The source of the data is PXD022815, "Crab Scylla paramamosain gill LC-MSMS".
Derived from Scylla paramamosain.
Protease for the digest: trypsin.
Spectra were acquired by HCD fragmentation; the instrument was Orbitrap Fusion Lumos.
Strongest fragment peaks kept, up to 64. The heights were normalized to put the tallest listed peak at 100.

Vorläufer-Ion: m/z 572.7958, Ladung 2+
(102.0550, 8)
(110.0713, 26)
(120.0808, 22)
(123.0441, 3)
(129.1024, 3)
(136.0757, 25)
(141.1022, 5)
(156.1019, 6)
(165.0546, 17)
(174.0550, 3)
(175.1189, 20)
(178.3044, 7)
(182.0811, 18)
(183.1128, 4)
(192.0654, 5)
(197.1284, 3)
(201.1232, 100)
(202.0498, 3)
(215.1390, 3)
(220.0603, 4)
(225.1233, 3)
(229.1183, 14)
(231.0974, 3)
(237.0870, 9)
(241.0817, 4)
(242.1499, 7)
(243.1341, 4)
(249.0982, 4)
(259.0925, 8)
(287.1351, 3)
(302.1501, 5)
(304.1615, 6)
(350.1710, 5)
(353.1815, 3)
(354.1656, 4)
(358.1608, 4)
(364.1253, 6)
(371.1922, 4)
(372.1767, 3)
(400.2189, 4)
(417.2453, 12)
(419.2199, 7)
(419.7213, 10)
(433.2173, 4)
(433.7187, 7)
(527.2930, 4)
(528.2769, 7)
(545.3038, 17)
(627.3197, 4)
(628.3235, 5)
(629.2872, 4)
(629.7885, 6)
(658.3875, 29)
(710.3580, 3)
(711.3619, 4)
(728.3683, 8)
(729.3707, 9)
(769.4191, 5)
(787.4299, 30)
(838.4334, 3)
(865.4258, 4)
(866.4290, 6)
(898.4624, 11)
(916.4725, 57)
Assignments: y1 (175.1189); y2 (304.1615); y3 (417.2453); y4 (545.3038); y5 (658.3875); y6 (787.4299); y7 (916.4725); b2 (229.1183); b3 (358.1608); y2-NH3 (287.1351); y3-NH3 (400.2189); y4-H2O (527.2930); y4-NH3 (528.2769); y6-H2O (769.4191); y7-H2O (898.4624); a2 (201.1232); internal-IE-CO (215.1390); internal-IE-H2O (225.1233); internal-EE-CO (231.0974); internal-EE-H2O (241.0817); internal-LQ (242.1499); internal-IE (243.1341); internal-EE (259.0925); internal-ELQ-H2O (353.1815); internal-IEE-H2O (354.1656); internal-ELQ (371.1922); internal-IEE (372.1767); imm(E) (102.0550)
Peptide candidates:
  DIEELQLER, 0.99
PTMs: none
Molecular formula: C48H81N13O19
Precursor mass error: -0.1 ppm
Matched intensity: 58%
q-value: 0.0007
Source protein: Tubulin beta chain (O3P69_005528, A0AAW0UBF6)
Position in protein: 42-50
Order taken from the database: D1-I2